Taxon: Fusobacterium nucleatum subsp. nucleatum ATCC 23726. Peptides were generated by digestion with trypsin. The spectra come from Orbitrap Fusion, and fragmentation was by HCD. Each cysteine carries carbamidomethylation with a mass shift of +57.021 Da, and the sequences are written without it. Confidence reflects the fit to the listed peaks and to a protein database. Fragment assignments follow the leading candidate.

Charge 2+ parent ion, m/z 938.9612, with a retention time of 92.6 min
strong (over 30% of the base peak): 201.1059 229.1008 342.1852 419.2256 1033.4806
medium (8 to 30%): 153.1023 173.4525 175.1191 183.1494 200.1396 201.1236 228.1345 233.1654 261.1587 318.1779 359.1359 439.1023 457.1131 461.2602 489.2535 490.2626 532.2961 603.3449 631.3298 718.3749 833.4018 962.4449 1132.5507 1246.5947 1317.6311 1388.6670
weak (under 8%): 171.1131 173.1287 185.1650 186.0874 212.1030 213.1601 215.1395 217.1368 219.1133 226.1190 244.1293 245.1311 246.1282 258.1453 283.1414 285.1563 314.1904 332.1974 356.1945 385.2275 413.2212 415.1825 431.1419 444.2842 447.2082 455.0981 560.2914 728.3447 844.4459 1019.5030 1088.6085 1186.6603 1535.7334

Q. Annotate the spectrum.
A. 261.16 = y2; 318.18 = y3; 419.23 = y4; 490.26 = y5; 603.34 = y6; 718.37 = y7; 833.40 = y8; 962.44 = y9; 1033.48 = y10; 1132.55 = y11; 1246.59 = y12; 1317.63 = y13; 1388.67 = y14; 1535.73 = y15; 229.10 = b2; 342.19 = b3; 489.25 = b4; 560.29 = b5; 631.33 = b6; 844.45 = b8; 244.13 = y2-NH3; 728.34 = b7-NH3; 201.11 = a2; 314.19 = a3; 461.26 = a4; 532.30 = a5; 171.11 = int. VA; 186.09 = int. AN; 217.14 = int. MI-CO; 219.11 = int. FA; 245.13 = int. MI; 285.16 = int. ANV; 332.20 = int. IFA; 356.19 = int. AANV; 415.18 = int. VAED; 431.14 = int. AEDD

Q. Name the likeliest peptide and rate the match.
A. PMIFAANVAEDDLATGNK - 99%

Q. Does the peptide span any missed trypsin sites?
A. None present.

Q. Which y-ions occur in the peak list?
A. y2, y3, y4, y5, y6, y7, y8, y9, y10, y11, y12, y13, y14 and y15.

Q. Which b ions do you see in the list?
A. b2, b3, b4, b5, b6 and b8.

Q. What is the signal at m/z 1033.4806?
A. m/z 1033.4806 is labelled y10, which refers to the last 10 residues (AEDDLATGNK), charge 1+.